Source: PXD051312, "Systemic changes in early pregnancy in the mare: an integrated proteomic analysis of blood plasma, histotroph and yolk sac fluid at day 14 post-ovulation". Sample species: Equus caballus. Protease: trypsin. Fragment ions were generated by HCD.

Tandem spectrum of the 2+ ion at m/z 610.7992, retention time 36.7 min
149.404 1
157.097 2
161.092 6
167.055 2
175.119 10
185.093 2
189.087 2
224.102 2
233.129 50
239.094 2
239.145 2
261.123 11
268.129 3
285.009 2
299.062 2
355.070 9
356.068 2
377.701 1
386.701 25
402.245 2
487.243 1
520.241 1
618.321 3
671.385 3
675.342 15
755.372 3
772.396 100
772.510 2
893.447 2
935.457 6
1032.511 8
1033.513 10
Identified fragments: SP-CO internal = 157.097, a2 = 161.092, y1 = 175.119, SP internal = 185.093, b2 = 189.087, PY-CO internal = 233.129, PY internal = 261.123, b3-H2O = 268.129, y7^2 = 386.701, y3 = 402.245, y5 = 618.321, y6 = 675.342, y7-NH3 = 755.372, y7 = 772.396, y8 = 935.457, y9 = 1032.511, y9 M+1 = 1033.513
Possible peptides:
1. TSPYPGSEVQR | high
Calculated monoisotopic mass: 1219.5833 Da; Error: +0.4 ppm; Backbone bonds with an ion: 7 of 10; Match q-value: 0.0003; Neutral mass: 1219.584 Da